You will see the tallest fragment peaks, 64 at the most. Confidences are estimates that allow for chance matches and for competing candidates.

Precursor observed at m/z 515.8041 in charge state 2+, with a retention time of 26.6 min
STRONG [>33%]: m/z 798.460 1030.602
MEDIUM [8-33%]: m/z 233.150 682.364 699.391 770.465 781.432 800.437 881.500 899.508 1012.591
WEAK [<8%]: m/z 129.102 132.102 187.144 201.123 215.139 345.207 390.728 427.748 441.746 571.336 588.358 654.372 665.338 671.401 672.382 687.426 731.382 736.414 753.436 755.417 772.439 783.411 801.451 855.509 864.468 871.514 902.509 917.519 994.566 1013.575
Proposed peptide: KTRGQQVTL
Confidence: confident, 99%
Chemical formula: C43H79N15O14; Monoisotopic mass: 1029.5931 Da; Precursor mass error: +0.5 ppm; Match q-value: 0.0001; Order taken from the database: R3-Q5
Explained peaks:
y1: 132.102
VT internal: 201.123
y2-18: 215.139
y2: 233.150
b7-18^2: 390.728
b8-17^2: 441.746
b5: 571.336
a6: 671.401
b6-17: 682.364
b6: 699.391
a7: 770.465
b7-17: 781.432
b7: 798.460
y7: 801.451
a8: 871.514
b8-18: 881.500
b8: 899.508
y8: 902.509
p: 1030.602

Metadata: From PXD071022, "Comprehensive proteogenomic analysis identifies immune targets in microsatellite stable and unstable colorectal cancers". The analysed material came from Homo sapiens. Conditions of this sample: material: primary tumor tissue (colon); clinical group: colorectal adenocarcinoma; extract: HLA class I peptides (W6/32 immunoprecipitation). No digest: the peptides were measured without adding a protease. Measured on Orbitrap Ascend.